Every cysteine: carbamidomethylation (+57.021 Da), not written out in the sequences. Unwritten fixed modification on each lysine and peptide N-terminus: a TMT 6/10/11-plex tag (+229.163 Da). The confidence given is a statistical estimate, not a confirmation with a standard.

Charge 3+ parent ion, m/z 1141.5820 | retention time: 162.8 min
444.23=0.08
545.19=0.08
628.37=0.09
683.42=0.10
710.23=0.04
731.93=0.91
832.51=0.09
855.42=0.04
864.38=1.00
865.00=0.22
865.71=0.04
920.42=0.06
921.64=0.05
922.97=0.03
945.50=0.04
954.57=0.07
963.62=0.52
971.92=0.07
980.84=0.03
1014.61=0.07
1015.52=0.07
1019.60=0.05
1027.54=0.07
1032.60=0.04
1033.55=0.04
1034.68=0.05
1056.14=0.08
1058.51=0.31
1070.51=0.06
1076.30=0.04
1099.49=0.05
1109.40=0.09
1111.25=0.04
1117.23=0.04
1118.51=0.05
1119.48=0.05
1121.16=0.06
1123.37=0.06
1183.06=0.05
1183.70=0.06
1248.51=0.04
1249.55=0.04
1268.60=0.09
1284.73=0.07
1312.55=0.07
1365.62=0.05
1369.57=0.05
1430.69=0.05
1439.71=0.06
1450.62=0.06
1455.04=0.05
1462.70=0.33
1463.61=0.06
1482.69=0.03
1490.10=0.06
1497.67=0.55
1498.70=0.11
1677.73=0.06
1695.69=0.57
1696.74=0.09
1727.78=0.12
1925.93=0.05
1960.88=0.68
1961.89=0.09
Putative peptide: EPTAPESELEGQPTPPAPPPLPETWTPTAR
Certainty: very strong, 99%
PTMs: only the fixed ones; Formula: C151[13C]4H237N36[15N]O50; Precursor error: -0.1 ppm; Matched intensity: 81%; Backbone bonds with an ion: 14 of 29; Protein match: Protein capicua homolog (CIC, Q96RK0); Protein's organism: Homo sapiens; Measured neutral mass: 3421.724 Da; Order taken from the database: E1-A4, P5-E8, L9-E10, P13-T14, P20-L21, P22-E23, T24-W25, P27-R30
Annotation:
mz,ion
444.23,y4
545.19,y5
628.37,b4
683.42,y12(2+)
731.93,y13(2+)
832.51,y7
855.42,y16-H2O(2+)
864.38,y16(2+)
945.50,b16(2+)
954.57,y18-H2O(2+)
963.62,y18(2+)
971.92,b17-H2O(2+)
980.84,b17(2+)
1027.54,y19(2+)
1056.14,y20(2+)
1058.51,y9
1070.51,b8
1183.06,b21(2+)
1268.60,y11
1312.55,b10
1365.62,y12
1369.57,b11
1430.69,b25-H2O(2+)
1439.71,b25(2+)
1462.70,y13
1463.61,y13+i
1490.10,b26(2+)
1497.67,b12
1498.70,b12+i
1677.73,b14-H2O
1695.69,b14
1696.74,b14+i
1727.78,y16
1925.93,y18
1960.88,b17
1961.89,b17+i

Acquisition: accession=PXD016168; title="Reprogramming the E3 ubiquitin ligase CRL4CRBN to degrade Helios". Organism of origin: Homo sapiens. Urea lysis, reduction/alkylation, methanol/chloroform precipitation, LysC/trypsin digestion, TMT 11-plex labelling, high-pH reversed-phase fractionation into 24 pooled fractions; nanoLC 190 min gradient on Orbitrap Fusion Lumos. Recorded for this sample: run type: fraction series; strain: Jurkat; material: cells; health: T-cell acute lymphoblastic leukemia cell line; time: 4 hours; tmt channels: vehicle (DMSO) x3, ALV1 1 µM, ALV2 1 µM; fraction: 3. enzyme=trypsin. The mass spectrometer used was Orbitrap Fusion Lumos, with CID as the fragmentation method. Fragment m/z values are accurate only to about 0.5.